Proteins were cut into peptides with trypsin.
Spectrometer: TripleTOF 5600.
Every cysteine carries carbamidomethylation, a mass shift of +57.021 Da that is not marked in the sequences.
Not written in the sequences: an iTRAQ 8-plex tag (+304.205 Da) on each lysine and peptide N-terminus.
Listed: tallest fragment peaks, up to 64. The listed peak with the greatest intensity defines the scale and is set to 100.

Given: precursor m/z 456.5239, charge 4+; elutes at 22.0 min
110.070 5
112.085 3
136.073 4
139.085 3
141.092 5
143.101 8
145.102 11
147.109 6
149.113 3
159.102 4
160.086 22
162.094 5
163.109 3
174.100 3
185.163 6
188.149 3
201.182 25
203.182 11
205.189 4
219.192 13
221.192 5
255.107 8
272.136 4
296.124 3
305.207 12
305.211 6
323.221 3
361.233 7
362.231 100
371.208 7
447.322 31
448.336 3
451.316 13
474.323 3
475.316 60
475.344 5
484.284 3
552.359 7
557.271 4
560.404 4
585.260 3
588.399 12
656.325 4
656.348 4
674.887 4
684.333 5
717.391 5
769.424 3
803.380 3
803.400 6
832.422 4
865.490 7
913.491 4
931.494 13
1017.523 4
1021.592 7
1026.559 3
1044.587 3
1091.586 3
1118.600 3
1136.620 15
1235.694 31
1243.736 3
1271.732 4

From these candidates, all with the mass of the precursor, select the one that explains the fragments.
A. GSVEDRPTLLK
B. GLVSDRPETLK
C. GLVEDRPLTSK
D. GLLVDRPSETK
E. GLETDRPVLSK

GLLVDRPSETK, labeled D. Compare the matched b and y ions: 2 for A, 4 for B, 4 for C, 11 for D and 4 for E.

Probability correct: 99%
Peak identities: b1 at 362.231 | b2 at 475.316 | a2 at 447.322 | y8 at 1235.694 | y7 at 1136.620 | y1 at 451.316 | b3 at 588.399 | y6 at 1021.592 | y2 at 552.359 | y5 at 865.490 | intact tag at 305.211 | y9^2+ at 674.887 | a3 at 560.404 | b9 at 1271.732 | int DR at 272.136 | int LVDR at 484.284 | imm. R-17 at 112.085 | y7-18 at 1118.600